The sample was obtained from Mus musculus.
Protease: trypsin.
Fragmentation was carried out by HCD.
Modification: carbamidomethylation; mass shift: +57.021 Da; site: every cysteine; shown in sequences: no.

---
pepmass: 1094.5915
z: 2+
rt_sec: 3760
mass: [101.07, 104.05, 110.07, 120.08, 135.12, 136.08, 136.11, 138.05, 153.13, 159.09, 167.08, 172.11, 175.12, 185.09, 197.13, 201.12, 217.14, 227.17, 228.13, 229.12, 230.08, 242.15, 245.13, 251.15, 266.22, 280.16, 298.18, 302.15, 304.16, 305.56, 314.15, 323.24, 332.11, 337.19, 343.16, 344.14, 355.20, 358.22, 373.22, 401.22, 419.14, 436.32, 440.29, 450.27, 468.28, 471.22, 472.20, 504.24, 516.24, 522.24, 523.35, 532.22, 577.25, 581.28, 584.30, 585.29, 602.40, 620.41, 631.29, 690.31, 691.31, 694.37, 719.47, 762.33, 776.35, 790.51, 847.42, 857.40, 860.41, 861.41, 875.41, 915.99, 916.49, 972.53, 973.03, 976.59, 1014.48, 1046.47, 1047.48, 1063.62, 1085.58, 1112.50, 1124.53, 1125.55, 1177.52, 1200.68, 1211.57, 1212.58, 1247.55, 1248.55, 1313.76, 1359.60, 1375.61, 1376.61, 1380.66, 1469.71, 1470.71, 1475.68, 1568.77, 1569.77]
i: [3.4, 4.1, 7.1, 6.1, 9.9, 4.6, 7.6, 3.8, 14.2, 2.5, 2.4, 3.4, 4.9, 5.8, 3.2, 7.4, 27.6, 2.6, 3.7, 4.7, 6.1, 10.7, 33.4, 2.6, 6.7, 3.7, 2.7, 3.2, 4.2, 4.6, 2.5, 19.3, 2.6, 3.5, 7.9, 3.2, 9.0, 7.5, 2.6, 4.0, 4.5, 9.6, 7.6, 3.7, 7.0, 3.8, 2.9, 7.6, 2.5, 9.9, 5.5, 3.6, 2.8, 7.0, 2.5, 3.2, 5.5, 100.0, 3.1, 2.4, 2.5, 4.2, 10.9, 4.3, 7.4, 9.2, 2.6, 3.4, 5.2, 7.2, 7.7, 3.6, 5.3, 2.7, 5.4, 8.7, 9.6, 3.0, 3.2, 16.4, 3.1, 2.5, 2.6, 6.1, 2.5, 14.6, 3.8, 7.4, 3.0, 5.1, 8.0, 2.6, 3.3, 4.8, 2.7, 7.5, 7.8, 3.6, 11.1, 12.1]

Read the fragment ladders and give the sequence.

Precursor: m/z 1094.5915; charge: 2+; neutral mass: 2187.168 Da.

Take water plus a proton (19.018) as the start and read the y series from the C-terminus:
y1 153.13: +134.11 = K(+6.02)
y2 266.22: +113.09 = L/I
y3 323.24: +57.02 = G
y4 436.32: +113.08 = L/I
y5 523.35: +87.03 = S
y6 620.41: +97.06 = P
y7 719.47: +99.06 = V
y8 790.51: +71.04 = A
y9 976.59: +186.08 = W
y10 1063.62: +87.03 = S
y11 1200.68: +137.06 = H
y12 1313.76: +113.08 = L/I
From the last y ion up to MH+: 874.42 = unidentified residues

b-ion series, N-terminus onward, starting at 1.007 (a proton):
b2 245.13: +244.12 = possibly F + P, or L/I + M (order not shown)
b3 358.22: +113.09 = L/I
b ion 776.35: +418.13 = unidentified residues
b ion 875.41: +99.06 = V
b ion 1125.55: +250.14 = possibly H + L/I (order not shown)
b ion 1212.58: +87.03 = S
b ion 1469.71: +257.13 = possibly A + W, or E + K, or R + T (order not shown)
b ion 1568.77: +99.06 = V

These steps get as far as [244.12 Da]L[418.13 Da]VLHSWAVPSLGLK[Label:13C(6)], leaving the gaps open. Read L as L or I.

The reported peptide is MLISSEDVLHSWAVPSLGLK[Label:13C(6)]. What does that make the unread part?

244.12 = ML (calculated 244.125)
418.13 = SSED (calculated 418.134)
The peptide's calculated mass is 2187.171 Da.

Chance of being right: 0.99
Annotation:
| m/z | ion |
|---|---|
| 104.05 | imm. M |
| 110.07 | imm. H |
| 135.12 | y1-18 |
| 136.11 | y1-17 |
| 153.13 | y1 |
| 159.09 | imm. W |
| 167.08 | internal PS-18 |
| 185.09 | internal PS |
| 197.13 | internal VP |
| 201.12 | internal IS |
| 217.14 | a2 |
| 227.17 | internal LI |
| 245.13 | b2 |
| 251.15 | internal LH |
| 266.22 | y2 |
| 280.16 | internal PSL-18 |
| 298.18 | internal PSL |
| 323.24 | y3 |
| 332.11 | internal SED |
| 344.14 | internal EDV |
| 355.20 | internal AVPS |
| 358.22 | b3 |
| 419.14 | internal SSED |
| 436.32 | y4 |
| 468.28 | internal PSLGL |
| 523.35 | y5 |
| 602.40 | y6-18 |
| 620.41 | y6 |
| 719.47 | y7 |
| 776.35 | b7 |
| 790.51 | y8 |
| 847.42 | a8 |
| 857.40 | b8-18 |
| 875.41 | b8 |
| 915.99 | y17^2+ |
| 916.49 | y17^2+ 13C |
| 972.53 | y18^2+ |
| 973.03 | y18^2+ 13C |
| 976.59 | y9 |
| 1063.62 | y10 |
| 1085.58 | prec-18^2+ |
| 1125.55 | b10 |
| 1200.68 | y11 |
| 1212.58 | b11 |
| 1313.76 | y12 |
| 1380.66 | b12-18 |
| 1469.71 | b13 |
| 1470.71 | b13 13C |
| 1568.77 | b14 |
| 1569.77 | b14 13C |